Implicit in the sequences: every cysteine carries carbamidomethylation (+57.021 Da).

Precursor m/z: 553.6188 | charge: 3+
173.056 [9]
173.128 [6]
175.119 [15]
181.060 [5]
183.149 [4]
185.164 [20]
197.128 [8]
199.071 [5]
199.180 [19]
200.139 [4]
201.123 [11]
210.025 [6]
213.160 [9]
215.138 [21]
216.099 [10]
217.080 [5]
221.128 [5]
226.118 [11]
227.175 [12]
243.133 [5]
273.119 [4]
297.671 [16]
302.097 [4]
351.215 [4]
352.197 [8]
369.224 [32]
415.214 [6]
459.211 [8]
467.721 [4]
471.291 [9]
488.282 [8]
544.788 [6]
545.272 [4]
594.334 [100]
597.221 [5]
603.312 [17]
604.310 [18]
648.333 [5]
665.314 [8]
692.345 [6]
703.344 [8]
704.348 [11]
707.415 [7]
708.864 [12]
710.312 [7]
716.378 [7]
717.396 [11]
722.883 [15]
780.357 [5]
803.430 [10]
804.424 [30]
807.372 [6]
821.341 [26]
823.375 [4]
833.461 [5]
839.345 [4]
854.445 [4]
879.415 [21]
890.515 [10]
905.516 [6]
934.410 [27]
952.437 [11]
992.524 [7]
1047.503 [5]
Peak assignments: y1+ +R 175.119; y3+ +PP 369.224; y5+ +PQ 594.334; y5++ 297.671; y6+ +I 707.415; y12++ 708.864; b2+ +EI 243.133; b4+ +SE 459.211; b7+ +EHN 839.345; b8+ +L 952.437; y3-H2O+ 351.215; y3-NH3+ 352.197; b7-H2O+ 821.341; b8-H2O++ 467.721; b9-H2O+ 1047.503; a2+ 215.138; internal IS-CO 173.128; internal SE-H2O 199.071; internal LI-CO 199.180; internal IS 201.123; internal SE 217.080; internal PQ 226.118; internal LI 227.175
Match: EISEEHNLIPQPPR (prob. 99%)
Mods: none | Precursor error: -4.7 ppm | Share of listed intensity explained: 48% | Bonds covered: 7 of 13

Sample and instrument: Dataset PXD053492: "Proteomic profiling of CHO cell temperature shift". The sample under study is from Cricetulus griseus. enzyme=trypsin. The instrument was Orbitrap Eclipse, and the fragmentation method was HCD.